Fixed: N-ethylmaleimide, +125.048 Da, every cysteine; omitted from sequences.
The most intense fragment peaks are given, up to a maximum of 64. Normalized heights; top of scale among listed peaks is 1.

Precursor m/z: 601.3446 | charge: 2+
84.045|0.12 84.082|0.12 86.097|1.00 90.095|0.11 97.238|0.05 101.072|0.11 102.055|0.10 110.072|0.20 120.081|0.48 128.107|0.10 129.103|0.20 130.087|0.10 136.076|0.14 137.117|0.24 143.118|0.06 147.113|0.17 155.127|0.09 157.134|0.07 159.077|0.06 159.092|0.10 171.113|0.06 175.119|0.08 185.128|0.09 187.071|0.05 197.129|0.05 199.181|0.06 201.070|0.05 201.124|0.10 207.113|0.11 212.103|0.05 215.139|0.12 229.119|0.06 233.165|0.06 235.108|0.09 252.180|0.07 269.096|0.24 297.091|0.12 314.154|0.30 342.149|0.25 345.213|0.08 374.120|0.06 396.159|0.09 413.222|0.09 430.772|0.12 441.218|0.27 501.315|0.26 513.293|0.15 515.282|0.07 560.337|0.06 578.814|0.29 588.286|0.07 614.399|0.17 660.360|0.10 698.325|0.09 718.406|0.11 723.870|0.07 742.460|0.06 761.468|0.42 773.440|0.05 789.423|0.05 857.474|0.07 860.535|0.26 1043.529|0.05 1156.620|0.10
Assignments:
147.113 y1 +K
345.213 y3 +PT
501.315 y4 +R
614.399 y5 +I
761.468 y6 +F
860.535 y7 +V
430.772 y7++
342.149 b2 +CI
441.218 b3 +V
588.286 b4 +F
857.474 b6 +IR
129.103 y1-H2O
130.087 y1-NH3
201.070 a1
314.154 a2
413.222 a3
84.082 immonium K-NH3
86.097 immonium L/I
120.081 immonium F
Rank 1: CIVFIRPTK (prob. 99%)
Theoretical neutral mass: 1200.6689 Da
Error: +4.8 ppm
Bond coverage: 6 of 8
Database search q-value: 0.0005
From protein: Vacuolar protein sorting-associated protein 45 (Vps45, Q9VHB5)
Position in protein: 69-77
Organism: Drosophila melanogaster
Order not shown by the fragments: C1-I2, P7-T8

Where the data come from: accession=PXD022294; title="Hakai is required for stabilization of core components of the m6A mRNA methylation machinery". Organism: Drosophila melanogaster. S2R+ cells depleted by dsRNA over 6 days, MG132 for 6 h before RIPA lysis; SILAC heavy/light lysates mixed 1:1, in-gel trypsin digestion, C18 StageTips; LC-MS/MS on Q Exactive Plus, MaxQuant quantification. Conditions of this sample: strain: S2R+; material: cells; silac mix: Hakai knockdown (heavy) vs lacZ control knockdown (light), forward. Digest: trypsin. The measurements used Q Exactive Plus as the mass spectrometer and HCD for fragmentation.